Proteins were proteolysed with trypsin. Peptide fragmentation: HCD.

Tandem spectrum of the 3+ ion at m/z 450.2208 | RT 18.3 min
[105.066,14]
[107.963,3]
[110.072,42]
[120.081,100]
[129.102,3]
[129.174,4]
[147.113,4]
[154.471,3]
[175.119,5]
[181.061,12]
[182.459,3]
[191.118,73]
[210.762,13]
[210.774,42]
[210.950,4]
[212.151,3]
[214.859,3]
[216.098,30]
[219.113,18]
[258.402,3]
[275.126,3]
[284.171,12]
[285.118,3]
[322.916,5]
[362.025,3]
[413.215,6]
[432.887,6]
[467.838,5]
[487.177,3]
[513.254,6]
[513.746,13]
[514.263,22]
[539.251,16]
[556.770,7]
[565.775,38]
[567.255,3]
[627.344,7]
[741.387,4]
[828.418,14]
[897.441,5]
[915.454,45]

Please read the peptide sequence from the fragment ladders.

The 3+ precursor at m/z 450.2208 corresponds to a neutral mass of 1347.641 Da.

y ladder as read from the C-terminus, with water plus a proton (19.018) as the base:
y1 147.113: +128.095 = K
y2 284.171: +137.058 = H
y3 413.215: +129.044 = E
y4 514.263: +101.048 = T
y5 627.344: +113.081 = L/I
y6 741.387: +114.043 = N
y7 828.418: +87.031 = S
y8 915.454: +87.036 = S
Difference between MH+ and the last y ion: 433.19 = a gap of unknown composition

These singly charged ions give only part of the sequence: [433.19]SSNLTEHK. I and L are not distinguished.

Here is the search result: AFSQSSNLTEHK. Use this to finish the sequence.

- AFSQ: calculated 433.196, observed 433.19
Total: 1347.642 Da calculated, 1347.641 Da from the precursor.

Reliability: 0.99
Fragment ions:
147.113: y1 +K
284.171: y2 +H
413.215: y3 +E
514.263: y4 +T
627.344: y5 +L
741.387: y6 +N
828.418: y7 +S
915.454: y8 +S
565.775: y10++ +SQ
219.113: b2 +AF
129.102: y1-H2O
897.441: y8-H2O
513.254: y9-H2O++
513.746: y9-NH3++
556.770: y10-H2O++
191.118: a2
216.098: internal SQ
110.072: imm(H)
120.081: imm(F)